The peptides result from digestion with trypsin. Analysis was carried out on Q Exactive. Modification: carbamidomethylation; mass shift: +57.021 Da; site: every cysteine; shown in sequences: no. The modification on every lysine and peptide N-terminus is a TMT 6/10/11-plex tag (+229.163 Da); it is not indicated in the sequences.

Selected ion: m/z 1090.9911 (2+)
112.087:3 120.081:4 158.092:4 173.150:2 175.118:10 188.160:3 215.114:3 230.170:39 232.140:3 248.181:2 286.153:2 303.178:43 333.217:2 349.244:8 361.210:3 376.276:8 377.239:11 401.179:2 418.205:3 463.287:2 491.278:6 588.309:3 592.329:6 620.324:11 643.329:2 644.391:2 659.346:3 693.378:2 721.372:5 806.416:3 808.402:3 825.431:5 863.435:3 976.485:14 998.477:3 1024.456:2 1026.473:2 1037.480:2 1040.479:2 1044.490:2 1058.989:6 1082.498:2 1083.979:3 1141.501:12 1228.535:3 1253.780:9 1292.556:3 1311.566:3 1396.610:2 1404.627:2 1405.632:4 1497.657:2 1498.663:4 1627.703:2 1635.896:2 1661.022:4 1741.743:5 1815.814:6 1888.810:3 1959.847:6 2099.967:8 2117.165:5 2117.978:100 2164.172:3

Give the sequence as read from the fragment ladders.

A precursor at m/z 1090.9911 with charge 2+ means a neutral mass of 2179.968 Da.

Beginning at water plus a proton (19.018), read the y ions from the C-terminus:
y1 175.118: +156.100 = R
y2 232.140: +57.022 = G
y3 303.178: +71.038 = A
y4 418.205: +115.027 = D
y6 588.309: +170.104 = a gap that could be A + V, or G + L/I
y7 659.346: +71.037 = A
y8 806.416: +147.070 = F
y10 1040.479: +234.063 = a gap that could be M(+15.99) + S
Spacing between the final y ion and MH+: 1140.50 = a gap that this step does not resolve

Start at 1.007 (a proton) and follow the b series from the N-terminus:
b1 377.239: +376.232 = F with the terminal +229.16
b2 491.278: +114.039 = N
b3 620.324: +129.046 = E
b4 721.372: +101.048 = T
b5 808.402: +87.030 = S
b? 1026.473: +218.071 = a gap that could be A + M(+15.99), or M + S
b? 1141.501: +115.028 = D
b? 1228.535: +87.034 = S

From b 1228.535, y 806.416 and the neutral mass: 147.03 = M(+15.99)

What the steps support is FNETS(218.071 Da)DSM[Oxidation]FA(170.104 Da)DAGR; they leave the rest open.

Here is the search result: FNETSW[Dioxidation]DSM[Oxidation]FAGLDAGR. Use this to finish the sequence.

W[Dioxidation] weighs 218.069, for the gap of 218.071.
GL weighs 170.106, for the gap of 170.104.
Peptide mass: 2179.968 Da (calculated).

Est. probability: 0.90
Peak assignments: y_1 (175.118); y_2 (232.140); y_3 (303.178); y_4 (418.205); y_6 (588.309); y_7 (659.346); y_8 (806.416); y_10 (1040.479); b_1 (377.239); b_2 (491.278); b_3 (620.324); b_4 (721.372); b_5 (808.402); b_6 (1026.473); b_7 (1141.501); b_8 (1228.535); y_1-NH3 (158.092); y_2-NH3 (215.114); y_3-NH3 (286.153); y_4-NH3 (401.179); y_10-CH4SO (976.485); y_13-CH4SO (1396.610); y_14-CH4SO (1497.657); b_9-CH4SO (1311.566); a_1 (349.244); a_2 (463.287); a_3 (592.329); a_4 (693.378); a_6 (998.477); precursor-CH4SO(2+) (1058.989); imm R-NH3 (112.087); imm F (120.081); whole tag (230.170)